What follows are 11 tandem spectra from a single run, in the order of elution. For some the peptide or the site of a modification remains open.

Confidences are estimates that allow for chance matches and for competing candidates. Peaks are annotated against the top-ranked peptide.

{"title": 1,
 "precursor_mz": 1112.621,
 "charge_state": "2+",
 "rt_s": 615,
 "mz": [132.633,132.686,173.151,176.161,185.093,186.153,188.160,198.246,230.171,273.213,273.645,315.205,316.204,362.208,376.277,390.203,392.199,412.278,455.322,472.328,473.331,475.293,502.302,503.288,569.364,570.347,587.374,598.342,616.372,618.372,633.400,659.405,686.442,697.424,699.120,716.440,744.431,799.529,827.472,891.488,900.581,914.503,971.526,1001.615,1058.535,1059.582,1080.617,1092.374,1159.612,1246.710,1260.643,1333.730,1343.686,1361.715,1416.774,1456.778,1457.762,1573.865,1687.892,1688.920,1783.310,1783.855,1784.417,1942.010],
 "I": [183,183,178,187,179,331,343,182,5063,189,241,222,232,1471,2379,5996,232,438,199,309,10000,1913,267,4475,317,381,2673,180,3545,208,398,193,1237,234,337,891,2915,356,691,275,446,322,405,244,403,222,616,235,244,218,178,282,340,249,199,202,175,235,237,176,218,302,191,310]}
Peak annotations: 376.277 = y1, 473.331 = y2, 587.374 = y3, 686.442 = y4, 799.529 = y5, 900.581 = y6, 1001.615 = y7, 390.203 = b1, 503.288 = b2, 616.372 = b3, 744.431 = b4, 455.322 = y2-H2O, 569.364 = y3-H2O, 570.347 = y3-NH3, 827.472 = b5-CH4SO, 914.503 = b6-CH4SO, 971.526 = b7-CH4SO, 1687.892 = b14-CH4SO, 362.208 = a1, 475.293 = a2, 716.440 = a4, 1080.617 = prec-CH4SO(2+), 230.171 = tag ion
Best candidate: [+229.1629]-C[+57.0215]IIQM[+15.9949]SGSTTTIVNPK[+229.1629]
Conf.: 99%
Modified residues: a TMT 6/10/11-plex tag on the N-terminus, carbamidomethylation on C1, oxidation on M5 and a TMT 6/10/11-plex tag on K16; Molecular formula: C89[13C]8H168N22[15N]2O30S2; Intensity explained: 82%

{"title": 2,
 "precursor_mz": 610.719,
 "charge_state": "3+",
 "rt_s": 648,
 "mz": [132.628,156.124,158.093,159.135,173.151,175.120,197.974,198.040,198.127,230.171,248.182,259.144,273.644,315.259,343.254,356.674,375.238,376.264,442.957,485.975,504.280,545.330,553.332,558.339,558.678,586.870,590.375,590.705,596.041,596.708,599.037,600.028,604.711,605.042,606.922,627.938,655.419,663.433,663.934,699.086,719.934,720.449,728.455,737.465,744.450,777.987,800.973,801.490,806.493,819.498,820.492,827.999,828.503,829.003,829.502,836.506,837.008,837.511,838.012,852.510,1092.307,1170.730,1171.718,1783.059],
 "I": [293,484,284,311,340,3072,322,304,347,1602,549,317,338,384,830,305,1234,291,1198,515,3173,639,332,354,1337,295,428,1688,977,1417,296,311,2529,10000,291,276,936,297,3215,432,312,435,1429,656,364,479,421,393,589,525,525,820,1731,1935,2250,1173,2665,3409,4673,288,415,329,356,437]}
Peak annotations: 175.120 = y1, 375.238 = y3, 504.280 = y4, 545.330 = y7(2+), 744.450 = y10(2+), 343.254 = b1, 663.934 = b7(2+), 728.455 = b8(2+), 777.987 = b9(2+), 158.093 = y1-NH3, 259.144 = y2-NH3, 655.419 = b7-NH3(2+), 719.934 = b8-NH3(2+), 315.259 = a1, 604.711 = prec-H2O(3+), 605.042 = prec-NH3(3+), 230.171 = tag ion
Best candidate: [+229.1629]-LIRELK[+229.1629]DEVTR
Conf.: 80%
Close rivals: something else (prob. 20%)

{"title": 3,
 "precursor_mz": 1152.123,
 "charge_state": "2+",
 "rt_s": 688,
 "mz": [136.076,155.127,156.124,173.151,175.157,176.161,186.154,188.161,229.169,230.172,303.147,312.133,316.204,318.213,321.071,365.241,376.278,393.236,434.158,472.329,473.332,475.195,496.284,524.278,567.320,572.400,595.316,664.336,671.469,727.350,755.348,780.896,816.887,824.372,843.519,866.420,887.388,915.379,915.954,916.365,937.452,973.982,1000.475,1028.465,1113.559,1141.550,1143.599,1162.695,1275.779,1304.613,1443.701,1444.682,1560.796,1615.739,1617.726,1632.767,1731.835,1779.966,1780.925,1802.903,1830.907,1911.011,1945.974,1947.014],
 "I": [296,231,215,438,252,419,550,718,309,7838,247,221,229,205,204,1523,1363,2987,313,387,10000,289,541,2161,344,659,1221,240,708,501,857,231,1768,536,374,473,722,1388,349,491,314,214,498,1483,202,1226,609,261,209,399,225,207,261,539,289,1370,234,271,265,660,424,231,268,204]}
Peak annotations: 376.278 = y1, 473.332 = y2, 572.400 = y3, 671.469 = y4, 843.519 = y6, 1162.695 = y8, 1275.779 = y9, 1779.966 = y13, 1911.011 = y14, 393.236 = b1, 524.278 = b2, 595.316 = b3, 755.348 = b4, 915.379 = b5, 1028.465 = b6, 1141.550 = b7, 1304.613 = b8, 1632.767 = b11, 816.887 = b11(2+), 1731.835 = b12, 866.420 = b12(2+), 1830.907 = b13, 915.954 = b13(2+), 1443.701 = b9-NH3, 1615.739 = b11-NH3, 365.241 = a1, 496.284 = a2, 567.320 = a3, 727.350 = a4, 887.388 = a5, 1000.475 = a6, 1113.559 = a7, 1802.903 = a13, 1143.599 = prec-NH3(2+), 321.071 = int. C[+57.0215]C[+57.0215], 434.158 = int. C[+57.0215]C[+57.0215]L, 136.076 = imm. Y, 230.172 = tag ion
Best candidate: [+229.1629]-YMAC[+57.0215]C[+57.0215]LLYRGDVVPK[+229.1629]
Conf.: 99%
Modified residues: a TMT 6/10/11-plex tag on the N-terminus, carbamidomethylation on C4, carbamidomethylation on C5 and a TMT 6/10/11-plex tag on K15; Molecular formula: C97[13C]8H169N23[15N]2O26S3; Intensity explained: 85%

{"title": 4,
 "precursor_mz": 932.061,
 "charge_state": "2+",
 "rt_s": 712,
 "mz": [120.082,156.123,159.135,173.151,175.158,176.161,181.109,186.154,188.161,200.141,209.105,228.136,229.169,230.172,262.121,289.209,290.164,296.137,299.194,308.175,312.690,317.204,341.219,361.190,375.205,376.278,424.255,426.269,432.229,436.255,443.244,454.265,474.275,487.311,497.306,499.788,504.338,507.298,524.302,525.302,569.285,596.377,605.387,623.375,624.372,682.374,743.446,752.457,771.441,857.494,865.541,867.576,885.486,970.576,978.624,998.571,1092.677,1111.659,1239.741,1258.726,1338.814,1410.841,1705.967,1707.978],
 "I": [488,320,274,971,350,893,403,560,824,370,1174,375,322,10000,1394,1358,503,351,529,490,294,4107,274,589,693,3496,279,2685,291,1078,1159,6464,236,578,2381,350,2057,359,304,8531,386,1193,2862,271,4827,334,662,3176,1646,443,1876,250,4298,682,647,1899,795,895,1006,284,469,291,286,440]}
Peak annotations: 376.278 = y1, 504.338 = y2, 605.387 = y3, 752.457 = y4, 865.541 = y5, 978.624 = y6, 1092.677 = y7, 1239.741 = y8, 1338.814 = y9, 317.204 = b1, 454.265 = b2, 525.302 = b3, 624.372 = b4, 771.441 = b5, 885.486 = b6, 443.244 = b6(2+), 998.571 = b7, 499.788 = b7(2+), 1111.659 = b8, 1258.726 = b9, 487.311 = y2-NH3, 436.255 = b2-H2O, 289.209 = a1, 426.269 = a2, 497.306 = a3, 596.377 = a4, 743.446 = a5, 857.494 = a6, 970.576 = a7, 181.109 = int. HA-CO, 200.141 = int. NI-CO, 209.105 = int. HA, 228.136 = int. NI, 262.121 = int. FN, 308.175 = int. HAV, 341.219 = int. NII, 361.190 = int. VFN, 375.205 = int. FNI, 432.229 = int. AVFN, 474.275 = int. VFNI, 120.082 = imm. F, 230.172 = tag ion
Best candidate: [+229.1629]-SHAVFNIIFTQK[+229.1629]
Conf.: 99%
Modified residues: a TMT 6/10/11-plex tag on the N-terminus and a TMT 6/10/11-plex tag on K12; Molecular formula: C82[13C]8H141N19[15N]2O21; Intensity explained: 89%

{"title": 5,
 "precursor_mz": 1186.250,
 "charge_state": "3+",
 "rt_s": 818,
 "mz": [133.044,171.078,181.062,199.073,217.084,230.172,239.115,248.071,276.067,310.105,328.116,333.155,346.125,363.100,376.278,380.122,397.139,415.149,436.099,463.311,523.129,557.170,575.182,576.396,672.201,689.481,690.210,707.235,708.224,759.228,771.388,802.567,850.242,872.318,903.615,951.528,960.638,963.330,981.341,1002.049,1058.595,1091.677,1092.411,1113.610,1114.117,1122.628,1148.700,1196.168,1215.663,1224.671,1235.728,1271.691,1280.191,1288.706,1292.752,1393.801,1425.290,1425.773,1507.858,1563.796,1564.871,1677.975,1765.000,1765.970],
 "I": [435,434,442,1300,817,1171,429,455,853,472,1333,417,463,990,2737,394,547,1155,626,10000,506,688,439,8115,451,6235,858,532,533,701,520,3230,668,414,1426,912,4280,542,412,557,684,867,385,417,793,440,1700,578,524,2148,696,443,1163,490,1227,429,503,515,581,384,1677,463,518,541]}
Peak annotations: -
Best candidate: no confident match

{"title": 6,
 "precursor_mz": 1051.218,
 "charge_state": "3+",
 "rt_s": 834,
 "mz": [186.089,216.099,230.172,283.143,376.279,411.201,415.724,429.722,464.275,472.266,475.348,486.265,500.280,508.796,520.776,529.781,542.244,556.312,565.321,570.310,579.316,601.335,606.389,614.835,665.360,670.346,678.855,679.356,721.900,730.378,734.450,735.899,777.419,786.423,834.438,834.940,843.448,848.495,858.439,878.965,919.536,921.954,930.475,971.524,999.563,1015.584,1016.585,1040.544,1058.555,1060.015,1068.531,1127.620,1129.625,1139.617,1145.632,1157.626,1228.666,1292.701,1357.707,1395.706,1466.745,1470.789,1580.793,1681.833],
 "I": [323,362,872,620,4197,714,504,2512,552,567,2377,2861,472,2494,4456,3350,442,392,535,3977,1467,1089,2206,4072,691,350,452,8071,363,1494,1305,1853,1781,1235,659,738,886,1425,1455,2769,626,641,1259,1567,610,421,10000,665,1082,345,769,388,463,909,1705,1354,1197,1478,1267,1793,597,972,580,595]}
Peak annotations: -
Best candidate: unknown

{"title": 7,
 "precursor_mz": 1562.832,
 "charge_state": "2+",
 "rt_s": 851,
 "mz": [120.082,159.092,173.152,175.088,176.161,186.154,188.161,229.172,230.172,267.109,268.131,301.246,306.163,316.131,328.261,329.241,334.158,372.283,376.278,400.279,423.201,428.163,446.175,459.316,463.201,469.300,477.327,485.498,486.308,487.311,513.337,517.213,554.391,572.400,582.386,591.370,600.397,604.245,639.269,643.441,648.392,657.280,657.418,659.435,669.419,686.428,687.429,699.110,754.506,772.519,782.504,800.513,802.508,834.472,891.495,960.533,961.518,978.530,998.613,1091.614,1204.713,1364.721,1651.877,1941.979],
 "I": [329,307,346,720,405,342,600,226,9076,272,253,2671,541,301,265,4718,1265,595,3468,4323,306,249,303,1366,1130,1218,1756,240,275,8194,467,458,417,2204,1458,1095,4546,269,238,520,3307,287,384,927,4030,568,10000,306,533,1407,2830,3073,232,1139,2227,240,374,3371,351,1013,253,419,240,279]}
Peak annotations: 376.278 = y1, 477.327 = y2, 591.370 = y3, 648.392 = y4, 834.472 = y5, 891.495 = y6, 978.530 = y7, 1091.614 = y8, 1364.721 = y10, 329.241 = b1, 400.279 = b2, 487.311 = b3, 600.397 = b4, 687.429 = b5, 800.513 = b6, 998.613 = b8, 469.300 = b3-H2O, 582.386 = b4-H2O, 669.419 = b5-H2O, 782.504 = b6-H2O, 301.246 = a1, 372.283 = a2, 459.316 = a3, 572.400 = a4, 659.435 = a5, 772.519 = a6, 446.175 = int. PTSC[+57.0215], 517.213 = int. PTSC[+57.0215]A, 604.245 = int. PTSC[+57.0215]AS, 159.092 = imm. W, 230.172 = tag ion
Best candidate: [+229.1629]-VASISLPTSC[+57.0215]ASAGTQC[+57.0215]LISGWGNTK[+229.1629]
Conf.: 99%
Modified residues: a TMT 6/10/11-plex tag on the N-terminus, carbamidomethylation on C10, carbamidomethylation on C17 and a TMT 6/10/11-plex tag on K26; Molecular formula: C128[13C]8H224N34[15N]2O43S2; Intensity explained: 86%; Taxon: Bos taurus

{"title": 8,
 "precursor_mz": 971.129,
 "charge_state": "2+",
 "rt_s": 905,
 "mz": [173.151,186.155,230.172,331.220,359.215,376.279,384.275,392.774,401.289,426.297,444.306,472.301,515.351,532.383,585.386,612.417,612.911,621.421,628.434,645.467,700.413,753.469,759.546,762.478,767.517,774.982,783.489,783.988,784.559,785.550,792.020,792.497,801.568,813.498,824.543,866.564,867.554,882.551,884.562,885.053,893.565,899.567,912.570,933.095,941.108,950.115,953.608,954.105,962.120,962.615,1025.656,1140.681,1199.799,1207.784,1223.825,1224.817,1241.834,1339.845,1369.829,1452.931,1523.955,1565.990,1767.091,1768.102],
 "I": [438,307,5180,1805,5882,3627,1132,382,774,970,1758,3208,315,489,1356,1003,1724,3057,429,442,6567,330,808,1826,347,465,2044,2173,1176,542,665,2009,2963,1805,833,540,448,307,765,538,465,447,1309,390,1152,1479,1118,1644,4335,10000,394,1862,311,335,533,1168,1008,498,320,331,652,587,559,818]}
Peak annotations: 376.279 = y1, 532.383 = y2, 645.467 = y3, 801.568 = y4, 1241.834 = y8, 621.421 = y8(2+), 792.020 = y11(2+), 359.215 = b1, 472.301 = b2, 585.386 = b3, 700.413 = b4, 813.498 = b5, 912.570 = b6, 1025.656 = b7, 1140.681 = b8, 783.489 = b11(2+), 515.351 = y2-NH3, 628.434 = y3-NH3, 899.567 = y5-NH3, 1223.825 = y8-H2O, 1224.817 = y8-NH3, 612.417 = y8-H2O(2+), 612.911 = y8-NH3(2+), 1339.845 = y9-NH3, 1452.931 = y10-NH3, 774.982 = b11-NH3(2+), 331.220 = a1, 444.306 = a2, 962.120 = prec-H2O(2+), 962.615 = prec-NH3(2+), 426.297 = int. RIR, 230.172 = tag ion, 783.988 = b11(2+) isotope
Best candidate: [+229.1629]-EIIDLVLDRIRK[+229.1629]
Conf.: 50%
Close rivals: [+229.1629]-ELIDLVLDRIRK[+229.1629] (prob. 50%)

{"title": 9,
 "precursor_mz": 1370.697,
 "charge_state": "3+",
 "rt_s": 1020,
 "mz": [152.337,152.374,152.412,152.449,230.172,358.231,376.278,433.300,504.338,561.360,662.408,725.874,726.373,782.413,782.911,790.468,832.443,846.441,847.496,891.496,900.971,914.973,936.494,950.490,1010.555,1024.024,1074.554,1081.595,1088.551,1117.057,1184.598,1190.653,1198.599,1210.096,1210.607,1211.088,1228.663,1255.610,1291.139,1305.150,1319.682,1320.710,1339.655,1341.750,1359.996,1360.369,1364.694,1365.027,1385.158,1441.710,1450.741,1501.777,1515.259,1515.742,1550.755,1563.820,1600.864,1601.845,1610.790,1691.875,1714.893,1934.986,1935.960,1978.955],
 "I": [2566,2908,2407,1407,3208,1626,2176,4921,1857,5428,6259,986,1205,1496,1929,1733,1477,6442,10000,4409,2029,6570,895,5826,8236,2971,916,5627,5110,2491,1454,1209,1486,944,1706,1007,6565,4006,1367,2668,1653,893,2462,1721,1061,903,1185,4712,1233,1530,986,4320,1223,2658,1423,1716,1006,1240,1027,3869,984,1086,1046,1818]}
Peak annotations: 376.278 = y1, 433.300 = y2, 504.338 = y3, 561.360 = y4, 662.408 = y5, 790.468 = y6, 847.496 = y7, 1010.555 = y8, 1081.595 = y9, 1228.663 = y10, 1341.750 = y11, 1501.777 = y12, 1600.864 = y13, 1714.893 = y14, 1934.986 = y16, 1210.096 = y20(2+), 358.231 = b1, 891.496 = b5, 1190.653 = b8, 1319.682 = b9, 1450.741 = b10, 725.874 = b10(2+), 1563.820 = b11, 782.413 = b11(2+), 1691.875 = b12, 846.441 = b12(2+), 914.973 = b13(2+), 950.490 = b14(2+), 1024.024 = b15(2+), 1088.551 = b16(2+), 1117.057 = b17(2+), 1198.599 = b18(2+), 1255.610 = b19(2+), 1305.150 = b20(2+), 1385.158 = b21(2+), 1441.710 = b22(2+), 1550.755 = b24(2+), 1364.694 = prec-H2O(3+), 1365.027 = prec-NH3(3+), 230.172 = tag ion, 726.373 = b10(2+) isotope, 782.911 = b11(2+) isotope, 1210.607 = y20(2+) isotope
Best candidate: [+229.1629]-QVYRDIGEEMLQHAFEGYNVC[+57.0215]IFAYGQTGAGK[+229.1629]
Conf.: 99%
Modified residues: a TMT 6/10/11-plex tag on the N-terminus, carbamidomethylation on C21 and a TMT 6/10/11-plex tag on K32; Molecular formula: C178[13C]8H279N45[15N]2O54S2; Intensity explained: 81%

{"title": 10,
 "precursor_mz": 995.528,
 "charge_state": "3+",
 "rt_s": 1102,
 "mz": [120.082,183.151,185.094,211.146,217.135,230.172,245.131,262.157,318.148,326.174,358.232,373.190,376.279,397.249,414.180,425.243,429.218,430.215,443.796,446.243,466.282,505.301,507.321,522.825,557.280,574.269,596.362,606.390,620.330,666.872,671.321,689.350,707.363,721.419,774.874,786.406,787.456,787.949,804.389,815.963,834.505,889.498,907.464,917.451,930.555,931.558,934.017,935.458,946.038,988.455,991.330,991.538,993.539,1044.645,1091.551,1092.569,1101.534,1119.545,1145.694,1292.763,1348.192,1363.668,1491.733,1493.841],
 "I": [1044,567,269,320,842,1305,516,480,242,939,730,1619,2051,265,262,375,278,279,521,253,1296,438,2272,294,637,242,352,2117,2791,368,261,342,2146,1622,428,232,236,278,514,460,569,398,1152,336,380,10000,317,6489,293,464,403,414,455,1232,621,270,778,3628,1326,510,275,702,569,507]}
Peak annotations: 376.279 = y1, 507.321 = y2, 606.390 = y3, 721.419 = y4, 834.505 = y5, 931.558 = y6, 466.282 = y6(2+), 1044.645 = y7, 522.825 = y7(2+), 1145.694 = y8, 1292.763 = y9, 1493.841 = y12, 358.232 = b1, 505.301 = b2, 620.330 = b3, 707.363 = b4, 935.458 = b6, 1119.545 = b8, 1363.668 = b10, 1491.733 = b11, 689.350 = b4-H2O, 786.406 = b5-H2O, 917.451 = b6-H2O, 1101.534 = b8-H2O, 907.464 = a6, 1091.551 = a8, 183.151 = int. LP-CO, 185.094 = int. SP, 211.146 = int. LP, 217.135 = int. PF-CO, 245.131 = int. PF, 326.174 = int. PLD, 373.190 = int. PFQ, 425.243 = int. PLDV, 429.218 = int. PSPF, 430.215 = int. PFQG, 557.280 = int. PSPFQ, 574.269 = int. PFQGGS, 120.082 = imm. F, 230.172 = tag ion
Best candidate: [+229.1629]-QFDSPMPSPFQGGSFTLPLDVMK[+229.1629]
Conf.: 99%
Modified residues: a TMT 6/10/11-plex tag on the N-terminus and a TMT 6/10/11-plex tag on K23; Molecular formula: C131[13C]8H212N28[15N]2O38S2; Intensity explained: 86%; Taxon: Sus scrofa

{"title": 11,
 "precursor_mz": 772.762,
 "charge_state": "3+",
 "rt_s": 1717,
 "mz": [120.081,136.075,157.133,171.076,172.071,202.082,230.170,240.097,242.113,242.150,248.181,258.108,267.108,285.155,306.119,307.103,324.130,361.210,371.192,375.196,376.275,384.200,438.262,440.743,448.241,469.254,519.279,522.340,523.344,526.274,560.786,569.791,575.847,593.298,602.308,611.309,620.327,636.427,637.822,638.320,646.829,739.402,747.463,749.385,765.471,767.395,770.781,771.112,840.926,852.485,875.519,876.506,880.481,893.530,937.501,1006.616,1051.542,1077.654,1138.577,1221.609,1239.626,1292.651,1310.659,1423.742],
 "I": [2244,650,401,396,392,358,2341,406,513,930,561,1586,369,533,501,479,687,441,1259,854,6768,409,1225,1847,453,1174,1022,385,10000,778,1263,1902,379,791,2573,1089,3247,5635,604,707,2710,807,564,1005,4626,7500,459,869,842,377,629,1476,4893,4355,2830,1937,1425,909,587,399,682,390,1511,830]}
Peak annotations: -
Best candidate: no reliable match

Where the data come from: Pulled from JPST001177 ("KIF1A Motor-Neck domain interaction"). Sample: Sus scrofa. The study examines the interaction between the motor domain and the neck domain of the kinesin KIF1A. Protein painting combined with TMT stable isotope labelling is used to quantify which regions are shielded from the paint at the domain interface. Proteins were subjected to digestion with trypsin. Instrument used: LTQ Orbitrap Velos. Fragmentation used: HCD.